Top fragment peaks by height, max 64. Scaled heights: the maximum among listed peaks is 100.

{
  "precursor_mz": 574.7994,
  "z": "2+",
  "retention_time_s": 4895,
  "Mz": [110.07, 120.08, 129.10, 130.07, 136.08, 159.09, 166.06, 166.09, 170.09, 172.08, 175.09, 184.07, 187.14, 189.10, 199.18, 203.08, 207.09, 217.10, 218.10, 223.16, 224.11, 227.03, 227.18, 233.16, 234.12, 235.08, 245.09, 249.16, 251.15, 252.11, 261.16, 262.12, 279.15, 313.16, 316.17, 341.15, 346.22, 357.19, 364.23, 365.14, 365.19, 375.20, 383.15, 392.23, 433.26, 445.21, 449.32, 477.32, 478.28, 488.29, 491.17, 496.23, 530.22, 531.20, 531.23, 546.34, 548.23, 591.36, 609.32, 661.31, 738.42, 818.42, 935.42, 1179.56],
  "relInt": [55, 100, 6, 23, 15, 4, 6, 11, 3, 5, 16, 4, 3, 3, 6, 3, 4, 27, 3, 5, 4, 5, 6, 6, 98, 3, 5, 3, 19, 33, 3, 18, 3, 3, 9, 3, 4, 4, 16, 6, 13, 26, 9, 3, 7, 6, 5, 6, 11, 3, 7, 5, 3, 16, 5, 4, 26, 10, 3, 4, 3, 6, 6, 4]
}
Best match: NFLLIHNMF - secure
Modifications: none | Theoretical neutral mass: 1147.5848 Da | Error: -0.5 ppm | Explained intensity: 69% | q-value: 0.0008 | Protein's organism: Homo sapiens | Observed mass: 1147.584 Da | Stretches of unproven order: N1-F2, N7-M8
Fragment ions: 110.07 = imm. H, 120.08 = imm. F, 166.09 = y1+, 199.18 = internal LL-CO, 223.16 = internal IH-CO, 224.11 = internal HN-CO, 227.18 = internal LL, 233.16 = internal FL-CO, 234.12 = a2+, 245.09 = b2-NH3+, 251.15 = internal IH, 252.11 = internal HN, 261.16 = internal FL, 262.12 = b2+, 357.19 = b3-H2O+, 364.23 = internal LIH, 365.19 = internal IHN, 375.20 = b3+, 383.15 = internal HNM, 477.32 = internal LLIH, 478.28 = internal LIHN, 488.29 = b4+, 496.23 = internal IHNM, 530.22 = y4-H2O+, 531.20 = y4-NH3+, 548.23 = y4+, 661.31 = y5+, 738.42 = b6+

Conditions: The biological material was derived from Homo sapiens. Data were acquired on peptides that had not been treated with a protease. Data were collected on orbitrap.